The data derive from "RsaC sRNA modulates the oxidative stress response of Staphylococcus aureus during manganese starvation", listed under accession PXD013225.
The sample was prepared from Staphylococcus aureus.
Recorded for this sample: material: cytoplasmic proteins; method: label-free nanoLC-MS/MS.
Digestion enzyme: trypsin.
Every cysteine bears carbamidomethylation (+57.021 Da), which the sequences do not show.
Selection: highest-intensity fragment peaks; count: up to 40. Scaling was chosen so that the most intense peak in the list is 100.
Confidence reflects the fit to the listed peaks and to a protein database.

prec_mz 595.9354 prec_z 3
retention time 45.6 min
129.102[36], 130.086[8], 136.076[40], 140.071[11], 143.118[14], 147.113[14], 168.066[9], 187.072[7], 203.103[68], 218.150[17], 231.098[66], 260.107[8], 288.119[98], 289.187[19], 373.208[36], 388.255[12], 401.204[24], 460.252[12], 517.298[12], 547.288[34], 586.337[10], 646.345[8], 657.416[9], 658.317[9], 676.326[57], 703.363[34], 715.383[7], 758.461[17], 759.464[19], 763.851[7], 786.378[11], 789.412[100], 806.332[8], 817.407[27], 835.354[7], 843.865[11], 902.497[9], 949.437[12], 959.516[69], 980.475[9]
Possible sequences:
1. VCKNCGSYNGEEVAAK, probability 99%
PTMs: only the fixed ones
Molecular formula: C72H116N22O27S2
Intensity explained: 28%
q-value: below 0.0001
Source protein: Large ribosomal subunit protein bL32 (rpmF, P66209)
Precursor neutral mass: 1784.784 Da
Order not fixed by the main ion series: K3-S7
Annotated peaks:
129.102[36] [y(1)-H2O+], 130.086[8] [y(1)-NH3+], 136.076[40] [immonium Y], 140.071[11] [unknown], 143.118[14] [unknown], 147.113[14] [y(1)+], 168.066[9] [unknown], 187.072[7] [unknown], 203.103[68] [unknown], 218.150[17] [y(2)+], 231.098[66] [unknown], 260.107[8] [b(2)+], 288.119[98] [unknown], 289.187[19] [y(3)+], 373.208[36] [unknown], 388.255[12] [y(4)+], 401.204[24] [unknown], 460.252[12] [unknown], 517.298[12] [y(5)+], 547.288[34] [unknown], 586.337[10] [unknown], 646.345[8] [y(6)+], 657.416[9] [unknown], 658.317[9] [unknown], 676.326[57] [unknown], 703.363[34] [y(7)+], 715.383[7] [unknown], 758.461[17] [unknown], 759.464[19] [unknown], 763.851[7] [y(14)++], 786.378[11] [unknown], 789.412[100] [unknown], 806.332[8] [b(7)+], 817.407[27] [y(8)+], 835.354[7] [y(15)-NH3++], 843.865[11] [y(15)++], 902.497[9] [unknown], 949.437[12] [unknown], 959.516[69] [unknown], 980.475[9] [y(9)+]
Another precursor seems to contribute: TEGIIESGGQAK (2+, m/z 595.31): b(2)+ 231.098, b(3)+ 288.119, b(4)+ 401.204, y(5)+ 460.252, y(6)+ 547.288, y(7)+ 676.326, y(8)+ 789.412, y(9)+ 902.497, y(10)+ 959.516